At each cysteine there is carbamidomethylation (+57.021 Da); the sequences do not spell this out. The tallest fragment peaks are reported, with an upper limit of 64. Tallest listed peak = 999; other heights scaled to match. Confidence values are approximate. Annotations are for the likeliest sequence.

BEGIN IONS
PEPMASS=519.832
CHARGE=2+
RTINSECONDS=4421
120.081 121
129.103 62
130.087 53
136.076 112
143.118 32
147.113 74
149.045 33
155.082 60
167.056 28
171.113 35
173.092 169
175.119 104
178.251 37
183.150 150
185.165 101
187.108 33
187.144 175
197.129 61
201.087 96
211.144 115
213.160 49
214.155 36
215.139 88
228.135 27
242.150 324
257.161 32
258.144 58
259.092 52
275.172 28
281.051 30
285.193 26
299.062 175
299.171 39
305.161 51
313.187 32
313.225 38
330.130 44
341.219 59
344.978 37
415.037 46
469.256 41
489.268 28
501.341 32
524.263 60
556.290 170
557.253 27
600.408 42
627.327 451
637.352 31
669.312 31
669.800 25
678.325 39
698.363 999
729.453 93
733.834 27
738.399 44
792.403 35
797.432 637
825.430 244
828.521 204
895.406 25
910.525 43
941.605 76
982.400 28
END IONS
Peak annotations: 129.103 [y(1)-H2O], 130.087 [y(1)-NH3], 147.113 [y(1)], 183.150 [a(2)], 211.144 [b(2)], 501.341 [y(5)], 600.408 [y(6)], 729.453 [y(7)], 828.521 [y(8)], 941.605 [y(9)]
Candidates, best first:
#1 PLVEVAGLIK	90%
Mods: none; Calculated monoisotopic mass: 1037.6485 Da; Matched intensity: 14%; Observed mass: 1037.649 Da; Order not shown by the fragments: A6-I9

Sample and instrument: Organism of origin: Moorella thermoacetica ATCC 39073. Proteins were digested with trypsin. The fragmentation method was HCD, and the measurements were made on Orbitrap Fusion Lumos.